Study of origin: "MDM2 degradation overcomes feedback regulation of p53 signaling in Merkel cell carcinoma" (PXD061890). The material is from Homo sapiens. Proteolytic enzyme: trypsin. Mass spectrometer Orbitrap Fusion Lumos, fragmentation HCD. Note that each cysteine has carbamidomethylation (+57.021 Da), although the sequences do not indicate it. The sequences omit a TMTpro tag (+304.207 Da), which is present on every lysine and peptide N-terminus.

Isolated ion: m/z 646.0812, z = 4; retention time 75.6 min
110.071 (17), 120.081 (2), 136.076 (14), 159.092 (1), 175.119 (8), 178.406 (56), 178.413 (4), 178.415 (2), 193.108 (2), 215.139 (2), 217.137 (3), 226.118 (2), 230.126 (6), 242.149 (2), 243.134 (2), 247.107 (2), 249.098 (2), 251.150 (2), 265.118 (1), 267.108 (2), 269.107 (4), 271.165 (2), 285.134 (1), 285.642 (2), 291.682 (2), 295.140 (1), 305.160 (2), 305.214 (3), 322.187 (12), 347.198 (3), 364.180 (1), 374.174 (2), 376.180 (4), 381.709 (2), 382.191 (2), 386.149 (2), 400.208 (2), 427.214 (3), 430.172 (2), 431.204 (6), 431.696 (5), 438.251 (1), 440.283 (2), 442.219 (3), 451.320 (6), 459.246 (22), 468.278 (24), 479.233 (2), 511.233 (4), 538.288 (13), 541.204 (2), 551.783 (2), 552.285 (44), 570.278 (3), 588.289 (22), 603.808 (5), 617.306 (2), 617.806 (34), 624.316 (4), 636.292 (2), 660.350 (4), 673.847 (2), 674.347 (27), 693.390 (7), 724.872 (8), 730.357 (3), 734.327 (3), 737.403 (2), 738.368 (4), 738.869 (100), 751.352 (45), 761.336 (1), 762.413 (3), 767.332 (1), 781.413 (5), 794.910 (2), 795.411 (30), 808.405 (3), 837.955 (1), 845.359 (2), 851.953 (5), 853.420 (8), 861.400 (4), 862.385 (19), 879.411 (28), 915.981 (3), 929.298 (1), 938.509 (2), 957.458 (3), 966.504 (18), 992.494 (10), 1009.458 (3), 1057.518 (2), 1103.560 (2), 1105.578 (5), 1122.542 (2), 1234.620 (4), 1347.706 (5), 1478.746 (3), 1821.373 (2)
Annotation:
m/z 175.12: y1+
m/z 322.19: y2+
m/z 459.25: y3+
m/z 230.13: y3++
m/z 588.29: y4+
m/z 751.35: y5+
m/z 376.18: y5++
m/z 879.41: y6+
m/z 992.49: y7+
m/z 1105.58: y8+
m/z 1478.75: y11+
m/z 808.41: y12++
m/z 1057.52: y16++
m/z 468.28: b1+
m/z 693.39: b3+
m/z 853.42: b4+
m/z 966.50: b5+
m/z 1103.56: b6+
m/z 552.29: b6++
m/z 617.81: b7++
m/z 674.35: b8++
m/z 738.87: b9++
m/z 795.41: b10++
m/z 851.95: b11++
m/z 915.98: b12++
m/z 305.16: y2-NH3+
m/z 442.22: y3-NH3+
m/z 570.28: y4-H2O+
m/z 285.64: y4-H2O++
m/z 734.33: y5-NH3+
m/z 861.40: y6-H2O+
m/z 862.39: y6-NH3+
m/z 431.20: y6-H2O++
m/z 431.70: y6-NH3++
m/z 730.36: b9-NH3++
m/z 440.28: a1+
m/z 938.51: a5+
m/z 215.14: LE-CO internal
m/z 226.12: PQ internal
m/z 242.15: LQ internal
m/z 243.13: LE internal
m/z 249.10: EH-H2O internal
m/z 251.15: LH internal
m/z 267.11: EH internal
m/z 269.11: HM internal
m/z 285.13: HF internal
m/z 374.17: MLE internal
m/z 382.19: LHM internal
m/z 386.15: PQC internal
m/z 430.17: YEH internal
m/z 511.23: HMLE internal
m/z 636.29: PQCLH internal
m/z 767.33: PQCLHM internal
m/z 110.07: immonium H
m/z 120.08: immonium F
m/z 136.08: immonium Y
m/z 305.21: tag ion
Proposed sequence: YPQCLHMLELLQYEHFR
Estimated probability: 0.99
Theoretical neutral mass: 2580.2942 Da | Share of listed intensity explained: 77% | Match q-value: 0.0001 | Protein: Mediator of RNA polymerase II transcription subunit 31 (MED31, Q9Y3C7) | Protein's organism: Homo sapiens | Stretches of unproven order: P2-Q3